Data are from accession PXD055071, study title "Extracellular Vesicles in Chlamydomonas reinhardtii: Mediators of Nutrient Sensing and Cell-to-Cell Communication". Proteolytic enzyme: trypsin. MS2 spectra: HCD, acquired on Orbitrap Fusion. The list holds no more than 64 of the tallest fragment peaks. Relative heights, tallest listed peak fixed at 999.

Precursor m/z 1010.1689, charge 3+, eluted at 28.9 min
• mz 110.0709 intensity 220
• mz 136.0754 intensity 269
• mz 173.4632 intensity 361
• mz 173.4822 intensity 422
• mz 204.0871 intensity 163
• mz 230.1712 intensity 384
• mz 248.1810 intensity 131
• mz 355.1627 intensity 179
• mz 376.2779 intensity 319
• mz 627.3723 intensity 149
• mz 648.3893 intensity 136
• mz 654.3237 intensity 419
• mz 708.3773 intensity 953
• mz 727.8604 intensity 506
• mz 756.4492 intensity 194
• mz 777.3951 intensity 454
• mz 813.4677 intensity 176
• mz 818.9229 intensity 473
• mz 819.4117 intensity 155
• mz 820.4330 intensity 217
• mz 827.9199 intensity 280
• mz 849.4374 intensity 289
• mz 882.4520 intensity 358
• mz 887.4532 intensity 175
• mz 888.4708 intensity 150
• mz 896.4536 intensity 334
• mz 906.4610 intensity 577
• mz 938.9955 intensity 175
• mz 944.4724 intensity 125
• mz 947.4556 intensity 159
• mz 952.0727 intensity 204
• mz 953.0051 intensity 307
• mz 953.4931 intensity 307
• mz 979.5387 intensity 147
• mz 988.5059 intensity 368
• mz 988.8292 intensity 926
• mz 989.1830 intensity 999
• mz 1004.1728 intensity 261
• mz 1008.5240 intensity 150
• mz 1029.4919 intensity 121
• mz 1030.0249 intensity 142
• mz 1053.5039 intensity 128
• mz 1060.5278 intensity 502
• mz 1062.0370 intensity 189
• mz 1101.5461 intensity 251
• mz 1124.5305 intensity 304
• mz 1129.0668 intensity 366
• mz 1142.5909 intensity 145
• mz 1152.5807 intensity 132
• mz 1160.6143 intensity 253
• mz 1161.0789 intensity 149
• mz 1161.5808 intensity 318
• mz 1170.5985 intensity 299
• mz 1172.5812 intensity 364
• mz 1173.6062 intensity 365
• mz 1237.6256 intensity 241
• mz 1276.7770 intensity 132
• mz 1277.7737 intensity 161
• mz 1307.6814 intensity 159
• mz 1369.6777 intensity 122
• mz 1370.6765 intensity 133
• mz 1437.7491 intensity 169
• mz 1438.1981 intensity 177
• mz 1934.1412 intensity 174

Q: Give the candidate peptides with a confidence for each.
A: [+229.1629]-YSIDPTTYHFVTHLAM[+15.9949]GPESC[+57.0215]K[+229.1629]
Certainty: 99%

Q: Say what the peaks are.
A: 376.2779 [y1 +K[+229.1629]]; 849.4374 [y5]; 1053.5039 [y7 +M[+15.9949]G]; 1124.5305 [y8 +A]; 1237.6256 [y9 +L]; 1161.0789 [y18++]; 708.3773 [b4]; 906.4610 [b6 +PT]; 1170.5985 [b8 +TY]; 654.3237 [b9++ +H]; 727.8604 [b10++ +F]; 777.3951 [b11++ +V]; 827.9199 [b12++ +T]; 896.4536 [b13++ +H]; 953.0051 [b14++ +L]; 988.5059 [b15++ +A]; 1062.0370 [b16++ +M[+15.9949]]; 1060.5278 [y8-CH4SO]; 1129.0668 [y18-CH4SO++]; 888.4708 [b6-H2O]; 1152.5807 [b8-H2O]; 818.9229 [b12-H2O++]; 887.4532 [b13-H2O++]; 1142.5909 [a8]; 1004.1728 [prec-H2O+++]; 110.0709 [Imm-H]; 136.0754 [Imm-Y]; 230.1712 [whole tag]; 1161.5808 [y18++ isotope]